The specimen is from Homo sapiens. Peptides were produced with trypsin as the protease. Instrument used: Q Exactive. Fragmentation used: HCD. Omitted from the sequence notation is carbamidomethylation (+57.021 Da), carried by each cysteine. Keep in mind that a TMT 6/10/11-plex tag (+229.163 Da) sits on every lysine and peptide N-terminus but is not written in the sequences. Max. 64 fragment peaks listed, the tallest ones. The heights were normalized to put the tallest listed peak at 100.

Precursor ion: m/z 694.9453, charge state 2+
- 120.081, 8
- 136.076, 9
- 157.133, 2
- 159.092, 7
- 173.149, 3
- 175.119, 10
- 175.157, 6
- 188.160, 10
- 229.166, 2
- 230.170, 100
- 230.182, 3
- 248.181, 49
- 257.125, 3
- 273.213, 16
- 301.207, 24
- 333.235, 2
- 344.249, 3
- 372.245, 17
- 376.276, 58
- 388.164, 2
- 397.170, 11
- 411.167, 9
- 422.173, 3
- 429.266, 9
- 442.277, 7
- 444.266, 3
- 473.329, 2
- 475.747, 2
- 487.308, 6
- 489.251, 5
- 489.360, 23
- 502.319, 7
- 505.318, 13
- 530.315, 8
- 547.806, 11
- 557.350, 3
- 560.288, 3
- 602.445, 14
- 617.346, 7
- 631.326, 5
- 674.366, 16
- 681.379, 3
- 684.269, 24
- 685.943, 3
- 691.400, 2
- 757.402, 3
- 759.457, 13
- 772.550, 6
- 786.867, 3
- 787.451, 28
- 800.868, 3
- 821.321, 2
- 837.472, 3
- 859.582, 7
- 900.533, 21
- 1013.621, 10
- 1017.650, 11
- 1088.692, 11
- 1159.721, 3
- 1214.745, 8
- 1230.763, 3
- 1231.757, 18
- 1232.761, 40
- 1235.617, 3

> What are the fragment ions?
[(376.276, "y1"), (489.360, "y2"), (602.445, "y3"), (772.550, "y5"), (859.582, "y6"), (1017.650, "y8"), (1088.692, "y9"), (301.207, "b1"), (372.245, "b2"), (429.266, "b3"), (530.315, "b4"), (617.346, "b5"), (674.366, "b6"), (787.451, "b7"), (900.533, "b8"), (1013.621, "b9"), (273.213, "a1"), (344.249, "a2"), (502.319, "a4"), (759.457, "a7"), (685.943, "parent-H2O²⁺"), (230.170, "cleaved tag")]

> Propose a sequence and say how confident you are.
AAGTSGLILK
Confidence: near certain, 99%

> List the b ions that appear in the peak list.
b1, b2, b3, b4, b5, b6, b7, b8 and b9.

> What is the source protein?
Inositol-trisphosphate 3-kinase A (ITPKA, P23677), residues 200 to 209.

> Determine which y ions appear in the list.
y1, y2, y3, y5, y6, y8 and y9.

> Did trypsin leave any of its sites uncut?
The peptide contains none.